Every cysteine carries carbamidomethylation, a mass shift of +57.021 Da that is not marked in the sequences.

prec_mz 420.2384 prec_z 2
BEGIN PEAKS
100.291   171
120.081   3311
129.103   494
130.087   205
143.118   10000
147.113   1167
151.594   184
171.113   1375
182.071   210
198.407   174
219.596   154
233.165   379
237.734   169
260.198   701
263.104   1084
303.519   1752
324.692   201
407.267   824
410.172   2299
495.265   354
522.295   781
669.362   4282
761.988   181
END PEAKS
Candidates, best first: {"GLFDFIK": 0.98}
Mass error: +4.0 ppm | Explained intensity: 87% | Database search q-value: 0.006 | Stretches of unproven order: G1-L2
Peak assignments:
| m/z | ion |
|---|---|
| 147.11 | y1 |
| 260.20 | y2 |
| 407.27 | y3 |
| 522.30 | y4 |
| 669.36 | y5 |
| 171.11 | b2 |
| 129.10 | y1-H2O |
| 130.09 | y1-NH3 |
| 143.12 | a2 |
| 263.10 | internal FD |
| 410.17 | internal FDF |
| 120.08 | F immonium |

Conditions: The sample material stems from Cohnella sp. Culture supernatants in LDS buffer, short NuPAGE run, in-gel trypsin digestion; nanoLC C18 110 min gradient on Q Exactive HF-X, positive DDA HCD; MaxQuant LFQ. Experimental condition: strain: 56 VKM B-36720; genome: JAZDQE000000000; material: culture supernatant (secretome); extract: in-gel tryptic digest. Digestion protease: trypsin. Fragment ions were generated by HCD.